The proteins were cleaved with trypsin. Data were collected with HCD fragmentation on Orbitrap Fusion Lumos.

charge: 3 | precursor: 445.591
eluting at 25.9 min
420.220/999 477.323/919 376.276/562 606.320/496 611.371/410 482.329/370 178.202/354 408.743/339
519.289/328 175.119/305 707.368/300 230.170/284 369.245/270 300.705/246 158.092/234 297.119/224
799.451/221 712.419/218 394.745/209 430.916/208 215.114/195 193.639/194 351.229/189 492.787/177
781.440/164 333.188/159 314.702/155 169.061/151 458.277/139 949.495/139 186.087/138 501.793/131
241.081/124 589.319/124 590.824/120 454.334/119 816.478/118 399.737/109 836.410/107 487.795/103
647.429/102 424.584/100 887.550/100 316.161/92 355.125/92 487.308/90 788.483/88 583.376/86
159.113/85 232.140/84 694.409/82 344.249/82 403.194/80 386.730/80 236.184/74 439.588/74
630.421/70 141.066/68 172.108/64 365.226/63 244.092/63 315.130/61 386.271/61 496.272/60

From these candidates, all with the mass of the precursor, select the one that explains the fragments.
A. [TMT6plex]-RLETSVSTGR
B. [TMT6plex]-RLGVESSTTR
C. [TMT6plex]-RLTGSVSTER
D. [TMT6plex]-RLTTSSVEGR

Candidate A.

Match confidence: firm
Peak annotations: y1-NH3 at 158.09; y1 at 175.12; b1^2 at 193.64; y2-NH3 at 215.11; tag ion at 230.17; y2 at 232.14; b3^2 at 314.70; y3-NH3 at 316.16; y3 at 333.19; b4^2 at 365.23; b1 at 386.27; b5-H2O^2 at 399.74; y4-NH3 at 403.19; b5^2 at 408.74; y4 at 420.22; parent-H2O^3 at 439.59; b6^2 at 458.28; b2-NH3 at 482.33; b7-H2O^2 at 492.79; b7^2 at 501.79; y5 at 519.29; y6 at 606.32; b3-NH3 at 611.37; y7 at 707.37; b4-NH3 at 712.42; a5 at 788.48; b5-NH3 at 799.45; b5 at 816.48; y8 at 836.41; y9 at 949.50